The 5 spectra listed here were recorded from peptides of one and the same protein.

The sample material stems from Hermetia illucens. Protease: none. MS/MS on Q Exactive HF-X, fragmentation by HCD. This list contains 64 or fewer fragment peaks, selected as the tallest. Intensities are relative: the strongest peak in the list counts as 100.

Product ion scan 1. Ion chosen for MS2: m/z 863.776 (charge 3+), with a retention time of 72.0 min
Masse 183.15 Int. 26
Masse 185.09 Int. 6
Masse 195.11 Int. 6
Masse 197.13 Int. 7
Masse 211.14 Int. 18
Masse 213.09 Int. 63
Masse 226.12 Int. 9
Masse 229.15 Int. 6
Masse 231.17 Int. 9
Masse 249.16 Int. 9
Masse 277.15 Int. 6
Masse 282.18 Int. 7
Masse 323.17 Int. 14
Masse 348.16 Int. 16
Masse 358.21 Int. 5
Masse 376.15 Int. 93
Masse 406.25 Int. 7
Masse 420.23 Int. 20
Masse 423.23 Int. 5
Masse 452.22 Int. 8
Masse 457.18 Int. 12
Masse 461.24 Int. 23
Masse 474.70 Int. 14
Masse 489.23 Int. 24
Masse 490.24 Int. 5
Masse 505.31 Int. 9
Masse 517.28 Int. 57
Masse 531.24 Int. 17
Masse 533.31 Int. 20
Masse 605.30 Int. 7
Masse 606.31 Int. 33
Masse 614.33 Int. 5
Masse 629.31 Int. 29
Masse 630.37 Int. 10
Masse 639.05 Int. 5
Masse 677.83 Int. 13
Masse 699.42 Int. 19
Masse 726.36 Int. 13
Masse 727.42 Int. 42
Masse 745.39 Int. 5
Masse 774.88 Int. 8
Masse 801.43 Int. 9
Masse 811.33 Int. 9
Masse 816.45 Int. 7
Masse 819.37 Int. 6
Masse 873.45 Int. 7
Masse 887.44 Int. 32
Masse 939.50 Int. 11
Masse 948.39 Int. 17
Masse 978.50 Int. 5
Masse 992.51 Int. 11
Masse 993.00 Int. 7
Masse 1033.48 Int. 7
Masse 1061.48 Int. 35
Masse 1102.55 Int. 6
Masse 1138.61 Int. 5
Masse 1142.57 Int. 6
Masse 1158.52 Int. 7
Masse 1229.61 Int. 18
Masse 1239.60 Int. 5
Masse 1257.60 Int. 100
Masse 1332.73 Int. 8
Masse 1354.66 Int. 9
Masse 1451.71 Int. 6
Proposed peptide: DGFHPEGAHLPVPPPPQPIPDYIV
Confidence: 0.99
Fragment assignments:
231.17 y2 +IV
606.31 y5 +PDY
816.45 y7 +PI
1138.61 y10 +PPQ
1332.73 y12 +PP
457.18 b4
811.33 b8
948.39 b9 +H
474.70 b9++
1061.48 b10 +L
531.24 b10++
1158.52 b11 +P
1257.60 b12 +V
629.31 b12++
1354.66 b13 +P
677.83 b13++
1451.71 b14 +P
726.36 b14++
774.88 b15++ +P
887.44 b17++ +PQ
992.51 b19++ +PI
1239.60 b12-H2O
1033.48 a10
1229.61 a12
323.17 int. PPQ
376.15 int. PDY
420.23 int. PPPQ
423.23 int. PIPD
517.28 int. PPPPQ
533.31 int. PPQPI
605.30 int. PEGAHL
614.33 int. PPPPQP

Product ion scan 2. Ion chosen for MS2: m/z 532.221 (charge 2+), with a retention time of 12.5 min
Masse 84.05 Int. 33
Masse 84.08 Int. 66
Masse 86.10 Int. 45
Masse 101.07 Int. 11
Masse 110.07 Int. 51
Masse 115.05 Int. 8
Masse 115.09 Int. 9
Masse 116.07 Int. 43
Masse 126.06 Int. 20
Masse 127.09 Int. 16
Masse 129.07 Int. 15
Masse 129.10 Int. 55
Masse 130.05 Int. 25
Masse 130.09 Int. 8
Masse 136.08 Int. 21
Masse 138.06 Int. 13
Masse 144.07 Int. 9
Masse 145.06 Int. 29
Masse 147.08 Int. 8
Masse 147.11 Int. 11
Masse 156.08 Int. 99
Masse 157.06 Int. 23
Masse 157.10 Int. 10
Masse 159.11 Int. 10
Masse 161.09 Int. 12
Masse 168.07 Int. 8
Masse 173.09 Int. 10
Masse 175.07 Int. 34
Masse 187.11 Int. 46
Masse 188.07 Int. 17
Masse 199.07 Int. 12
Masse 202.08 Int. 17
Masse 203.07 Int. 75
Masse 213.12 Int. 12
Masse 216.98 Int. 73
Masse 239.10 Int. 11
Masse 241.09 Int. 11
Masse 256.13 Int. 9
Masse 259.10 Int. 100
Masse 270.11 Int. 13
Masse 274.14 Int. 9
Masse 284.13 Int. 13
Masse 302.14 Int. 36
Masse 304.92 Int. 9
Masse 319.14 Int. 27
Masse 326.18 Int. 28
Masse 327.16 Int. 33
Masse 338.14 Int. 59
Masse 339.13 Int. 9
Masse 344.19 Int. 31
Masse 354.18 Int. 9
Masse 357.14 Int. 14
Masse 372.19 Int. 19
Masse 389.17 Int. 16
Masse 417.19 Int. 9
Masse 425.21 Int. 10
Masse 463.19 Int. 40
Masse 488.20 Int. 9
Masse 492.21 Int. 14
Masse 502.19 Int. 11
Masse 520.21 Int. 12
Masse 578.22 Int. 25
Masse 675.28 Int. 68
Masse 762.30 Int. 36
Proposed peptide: SDVSPDGSYH
Confidence: 0.99
Fragment assignments:
156.08 y1 +H
319.14 y2 +Y
463.19 y4 +GS
578.22 y5 +D
675.28 y6 +P
338.14 y6++
762.30 y7 +S
203.07 b2 +SD
302.14 b3 +V
389.17 b4 +S
284.13 b3-H2O
175.07 a2
274.14 a3
270.11 int. PDG
357.14 int. SPDG
520.21 int. PDGSY
110.07 Imm-H
136.08 Imm-Y

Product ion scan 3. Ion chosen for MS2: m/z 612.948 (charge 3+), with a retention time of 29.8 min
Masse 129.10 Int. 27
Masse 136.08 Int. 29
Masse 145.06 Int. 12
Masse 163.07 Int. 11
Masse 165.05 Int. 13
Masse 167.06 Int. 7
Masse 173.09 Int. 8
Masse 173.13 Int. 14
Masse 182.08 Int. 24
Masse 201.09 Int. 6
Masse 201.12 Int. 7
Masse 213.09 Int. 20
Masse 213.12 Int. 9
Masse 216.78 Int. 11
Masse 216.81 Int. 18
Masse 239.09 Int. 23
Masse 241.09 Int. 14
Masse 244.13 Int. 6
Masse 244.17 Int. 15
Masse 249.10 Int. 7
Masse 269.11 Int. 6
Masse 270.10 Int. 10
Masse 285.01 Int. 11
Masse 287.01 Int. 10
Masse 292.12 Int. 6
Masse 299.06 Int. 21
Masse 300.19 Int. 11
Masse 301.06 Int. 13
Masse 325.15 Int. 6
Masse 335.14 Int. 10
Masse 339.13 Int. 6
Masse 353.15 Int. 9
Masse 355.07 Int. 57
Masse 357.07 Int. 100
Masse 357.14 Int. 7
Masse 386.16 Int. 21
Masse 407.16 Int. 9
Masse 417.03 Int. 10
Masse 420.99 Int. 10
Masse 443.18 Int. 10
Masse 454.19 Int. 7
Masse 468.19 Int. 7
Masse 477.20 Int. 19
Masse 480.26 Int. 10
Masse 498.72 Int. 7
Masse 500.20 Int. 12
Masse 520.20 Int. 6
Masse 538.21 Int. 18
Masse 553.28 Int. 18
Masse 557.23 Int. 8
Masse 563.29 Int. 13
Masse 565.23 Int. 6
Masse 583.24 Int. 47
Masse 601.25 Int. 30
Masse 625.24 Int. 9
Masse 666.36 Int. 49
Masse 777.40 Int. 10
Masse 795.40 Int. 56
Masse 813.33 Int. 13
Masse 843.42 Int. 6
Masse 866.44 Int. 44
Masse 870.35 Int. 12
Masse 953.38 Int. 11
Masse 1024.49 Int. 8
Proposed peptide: [Gln->pyro-Glu]-QHHGGTPDGTAEIRSFGS
Confidence: 0.99
Fragment assignments:
163.07 y2 +GS
553.28 y5 +RSF
666.36 y6 +I
795.40 y7 +E
866.44 y8 +A
249.10 b2 +[Gln->pyro-Glu]-QH
386.16 b3 +H
443.18 b4 +G
500.20 b5 +G
601.25 b6 +T
813.33 b8 +PD
407.16 b8++
870.35 b9 +G
145.06 y2-H2O
292.12 y3-H2O
777.40 y7-H2O
213.09 b4-H2O++
583.24 b6-H2O
953.38 b10-H2O
477.20 b10-H2O++
173.09 int. TA
201.09 int. AE

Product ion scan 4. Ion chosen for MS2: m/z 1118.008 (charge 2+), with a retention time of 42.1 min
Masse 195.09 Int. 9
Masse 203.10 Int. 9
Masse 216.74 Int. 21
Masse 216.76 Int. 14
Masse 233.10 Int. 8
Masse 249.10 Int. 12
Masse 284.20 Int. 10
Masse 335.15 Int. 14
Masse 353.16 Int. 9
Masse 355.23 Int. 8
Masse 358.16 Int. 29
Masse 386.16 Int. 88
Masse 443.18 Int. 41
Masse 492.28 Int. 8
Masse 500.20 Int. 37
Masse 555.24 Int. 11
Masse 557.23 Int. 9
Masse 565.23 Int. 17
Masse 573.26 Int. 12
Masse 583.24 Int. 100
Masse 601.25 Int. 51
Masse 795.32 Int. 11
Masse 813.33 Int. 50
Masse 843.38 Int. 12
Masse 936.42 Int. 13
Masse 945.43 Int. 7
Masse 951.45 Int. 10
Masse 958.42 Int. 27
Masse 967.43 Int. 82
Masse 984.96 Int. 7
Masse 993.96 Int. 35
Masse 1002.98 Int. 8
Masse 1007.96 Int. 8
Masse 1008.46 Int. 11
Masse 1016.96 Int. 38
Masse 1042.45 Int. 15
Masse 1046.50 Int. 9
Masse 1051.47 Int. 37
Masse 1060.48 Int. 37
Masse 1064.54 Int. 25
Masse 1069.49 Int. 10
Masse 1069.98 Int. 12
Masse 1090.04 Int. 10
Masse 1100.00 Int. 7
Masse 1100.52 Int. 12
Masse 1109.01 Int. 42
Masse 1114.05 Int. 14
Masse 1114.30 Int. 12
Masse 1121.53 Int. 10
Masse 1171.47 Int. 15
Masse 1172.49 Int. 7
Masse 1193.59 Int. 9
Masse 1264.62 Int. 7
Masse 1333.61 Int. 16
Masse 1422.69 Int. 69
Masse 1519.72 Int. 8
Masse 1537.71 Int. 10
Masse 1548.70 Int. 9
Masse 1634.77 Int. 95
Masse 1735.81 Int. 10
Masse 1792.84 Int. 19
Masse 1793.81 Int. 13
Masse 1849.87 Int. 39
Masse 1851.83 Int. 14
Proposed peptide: [Gln->pyro-Glu]-QHHGGTPDGTAEIRSFGSDVSP
Confidence: 0.99
Fragment assignments:
203.10 y2 +SP
951.45 y9
1064.54 y10 +I
1193.59 y11 +E
1264.62 y12 +A
1422.69 y14 +GT
1537.71 y15 +D
1634.77 y16 +P
1735.81 y17 +T
1792.84 y18 +G
1849.87 y19 +G
993.96 y20++ +H
249.10 b2 +[Gln->pyro-Glu]-QH
386.16 b3 +H
443.18 b4 +G
500.20 b5 +G
601.25 b6 +T
813.33 b8 +PD
1171.47 b12
967.43 b19++
1016.96 b20++ +V
1060.48 b21++ +S
1519.72 y15-H2O
984.96 y20-H2O++
583.24 b6-H2O
795.32 b8-H2O
958.42 b19-H2O++
1007.96 b20-H2O++
1008.46 b20-NH3++
1051.47 b21-H2O++
358.16 a3
573.26 a6
1109.01 precursor-H2O++
195.09 int. HG
353.16 int. HGGT

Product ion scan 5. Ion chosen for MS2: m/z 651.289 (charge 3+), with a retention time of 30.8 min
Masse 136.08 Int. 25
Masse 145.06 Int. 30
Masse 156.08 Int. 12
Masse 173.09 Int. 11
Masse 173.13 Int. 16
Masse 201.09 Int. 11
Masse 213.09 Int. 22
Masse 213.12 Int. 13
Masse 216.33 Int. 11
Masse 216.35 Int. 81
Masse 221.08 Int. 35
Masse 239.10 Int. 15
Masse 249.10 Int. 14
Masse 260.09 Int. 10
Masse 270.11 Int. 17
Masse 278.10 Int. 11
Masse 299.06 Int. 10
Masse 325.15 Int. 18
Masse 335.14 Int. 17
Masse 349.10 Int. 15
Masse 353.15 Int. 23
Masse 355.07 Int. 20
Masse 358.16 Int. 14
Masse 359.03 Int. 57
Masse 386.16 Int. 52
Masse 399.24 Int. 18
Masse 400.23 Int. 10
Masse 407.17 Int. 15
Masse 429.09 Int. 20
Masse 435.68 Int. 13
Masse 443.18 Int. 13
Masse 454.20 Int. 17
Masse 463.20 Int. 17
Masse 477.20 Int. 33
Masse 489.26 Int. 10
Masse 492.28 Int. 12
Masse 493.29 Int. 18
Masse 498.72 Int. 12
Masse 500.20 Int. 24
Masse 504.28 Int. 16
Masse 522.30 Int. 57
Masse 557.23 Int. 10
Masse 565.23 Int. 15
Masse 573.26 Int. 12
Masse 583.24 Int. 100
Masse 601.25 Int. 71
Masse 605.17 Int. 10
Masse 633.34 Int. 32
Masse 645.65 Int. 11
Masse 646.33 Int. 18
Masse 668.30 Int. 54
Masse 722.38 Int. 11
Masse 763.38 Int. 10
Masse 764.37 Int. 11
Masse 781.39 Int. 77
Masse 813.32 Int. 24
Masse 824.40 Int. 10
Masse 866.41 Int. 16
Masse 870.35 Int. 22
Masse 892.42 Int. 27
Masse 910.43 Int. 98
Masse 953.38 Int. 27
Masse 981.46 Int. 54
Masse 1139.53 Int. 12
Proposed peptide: [Gln->pyro-Glu]-QHHGGTPDGTAEIRSFGSD
Confidence: 0.99
Fragment assignments:
221.08 y2 +SD
278.10 y3 +G
668.30 y6 +RSF
781.39 y7 +I
910.43 y8 +E
981.46 y9 +A
1139.53 y11 +GT
249.10 b2 +[Gln->pyro-Glu]-QH
386.16 b3 +H
443.18 b4 +G
500.20 b5 +G
601.25 b6 +T
813.32 b8 +PD
407.17 b8++
870.35 b9 +G
435.68 b9++
866.41 b17++
260.09 y3-H2O
763.38 y7-H2O
764.37 y7-NH3
892.42 y8-H2O
213.09 b4-H2O++
583.24 b6-H2O
953.38 b10-H2O
477.20 b10-H2O++
358.16 a3
573.26 a6
145.06 int. GS
173.09 int. TA
201.09 int. AE
270.11 int. PDG
399.24 int. EIR

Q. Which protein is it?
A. Pupal cuticle protein Edg-78E (HERILL_LOCUS13155, A0A7R8V147).

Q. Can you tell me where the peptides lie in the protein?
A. QHHGGTPDGTAEIRSFGS (17-34), QHHGGTPDGTAEIRSFGSD (17-35), QHHGGTPDGTAEIRSFGSDVSP (17-38), SDVSPDGSYH (34-43), DGFHPEGAHLPVPPPPQPIPDYIV (87-110).

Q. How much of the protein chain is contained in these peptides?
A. 39% (51 of 130 residues).